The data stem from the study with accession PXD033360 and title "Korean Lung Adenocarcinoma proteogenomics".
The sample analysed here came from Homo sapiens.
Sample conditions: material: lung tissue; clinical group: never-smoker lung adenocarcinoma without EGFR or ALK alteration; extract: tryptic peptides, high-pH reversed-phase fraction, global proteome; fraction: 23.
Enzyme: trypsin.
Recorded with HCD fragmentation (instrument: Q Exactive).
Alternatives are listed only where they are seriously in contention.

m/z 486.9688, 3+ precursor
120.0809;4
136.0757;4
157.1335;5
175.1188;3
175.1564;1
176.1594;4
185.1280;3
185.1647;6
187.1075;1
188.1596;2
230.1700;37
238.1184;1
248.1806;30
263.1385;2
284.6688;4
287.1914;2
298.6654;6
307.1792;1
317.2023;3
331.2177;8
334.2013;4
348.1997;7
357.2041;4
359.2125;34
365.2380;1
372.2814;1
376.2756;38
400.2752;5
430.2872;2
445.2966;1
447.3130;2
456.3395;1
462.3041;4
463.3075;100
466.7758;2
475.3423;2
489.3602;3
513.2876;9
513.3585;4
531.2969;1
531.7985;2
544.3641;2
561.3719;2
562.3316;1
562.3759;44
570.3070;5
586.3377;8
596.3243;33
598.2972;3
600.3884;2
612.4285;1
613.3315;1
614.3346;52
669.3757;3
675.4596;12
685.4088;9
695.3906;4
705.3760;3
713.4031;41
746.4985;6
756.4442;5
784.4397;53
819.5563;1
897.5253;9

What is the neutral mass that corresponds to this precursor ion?
By the relation M = (m/z − 1.00728) × 3, M is 1457.885 Da.

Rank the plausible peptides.
[TMT6plex]-EPGTVALVSK[TMT6plex] (prob. 99%)

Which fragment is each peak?
internal-AL-CO 157.1335
internal-AL 185.1280
internal-VS 187.1075
intact tag 230.1700
a1+ 331.2177
b1+ 359.2125
y5-NH3++ 365.2380
y1+ 376.2756
y2-H2O+ 445.2966
y2+ 463.3075
b3+ 513.2876
y3-H2O+ 544.3641
y3+ 562.3759
a4+ 586.3377
b4-H2O+ 596.3243
b4+ 614.3346
y4+ 675.4596
a5+ 685.4088
b5-H2O+ 695.3906
b5+ 713.4031
y5+ 746.4985
a6+ 756.4442
b6+ 784.4397
b7+ 897.5253

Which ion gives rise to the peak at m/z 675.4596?
The peak at m/z 675.4596 is assigned to y4+, which represents the last 4 residues (LVSK), charge 1+.

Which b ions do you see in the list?
b1, b3, b4, b5, b6 and b7.